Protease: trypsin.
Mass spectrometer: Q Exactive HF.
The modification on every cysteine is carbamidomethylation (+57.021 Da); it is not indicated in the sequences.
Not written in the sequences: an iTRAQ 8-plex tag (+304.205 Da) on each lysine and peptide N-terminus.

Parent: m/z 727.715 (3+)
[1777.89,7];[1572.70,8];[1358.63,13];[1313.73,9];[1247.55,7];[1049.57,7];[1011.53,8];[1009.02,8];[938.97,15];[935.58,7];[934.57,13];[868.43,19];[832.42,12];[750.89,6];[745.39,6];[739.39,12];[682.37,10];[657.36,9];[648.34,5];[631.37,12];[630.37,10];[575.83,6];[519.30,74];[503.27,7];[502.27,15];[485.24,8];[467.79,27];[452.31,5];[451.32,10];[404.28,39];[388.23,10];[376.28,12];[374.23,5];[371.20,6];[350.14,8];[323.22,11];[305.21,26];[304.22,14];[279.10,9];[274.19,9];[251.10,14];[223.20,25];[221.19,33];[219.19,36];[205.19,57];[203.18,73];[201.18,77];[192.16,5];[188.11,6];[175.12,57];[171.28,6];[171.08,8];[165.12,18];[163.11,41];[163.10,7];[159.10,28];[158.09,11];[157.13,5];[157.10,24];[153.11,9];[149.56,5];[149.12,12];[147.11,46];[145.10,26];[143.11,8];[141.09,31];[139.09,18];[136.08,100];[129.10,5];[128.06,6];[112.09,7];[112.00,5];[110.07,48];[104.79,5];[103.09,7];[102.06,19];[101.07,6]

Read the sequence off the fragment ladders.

The neutral mass is 2180.123 Da for the 3+ precursor at m/z 727.715.

y ladder as read from the C-terminus, with water plus a proton (19.018) as the base:
y1 175.12: +156.10 = R
y2 274.19: +99.07 = V
y3 388.23: +114.04 = N
y4 502.27: +114.04 = N
y5 934.57: +432.30 = K(+304.21)
The gap from the last y ion to the whole peptide (MH+) is 1246.56, which corresponds to a gap, not read here

Here is the b series, read from the N-terminus and starting from a proton (1.007):
b1 404.28: +403.27 = V with the terminal +304.21
b2 519.30: +115.02 = D
b3 682.37: +163.07 = Y
b4 739.39: +57.02 = G
b5 868.43: +129.04 = E
b ion 1247.55: +379.12 = a gap, not read here

Reading, N- to C-terminus: VDYGE[gap 379.12]KNNVR (unresolved stretches are given as masses).

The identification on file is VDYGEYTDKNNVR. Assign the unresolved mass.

Gap 379.12 -> YTD (379.138)
Its calculated mass is 2180.132 Da, and the precursor gives 2180.123.

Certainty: secure, 99%
Peak annotations: 102.06: immonium E, 112.09: immonium R-NH3, 136.08: immonium Y, 158.09: y1-NH3, 175.12: y1, 274.19: y2, 371.20: y3-NH3, 376.28: a1, 388.23: y3, 404.28: b1, 467.79: y5 2+, 485.24: y4-NH3, 502.27: y4, 519.30: b2, 575.83: y7 2+, 657.36: y8 2+, 682.37: b3, 739.39: b4, 868.43: b5, 934.57: y5, 1247.55: b8, 1313.73: y8, 1777.89: y12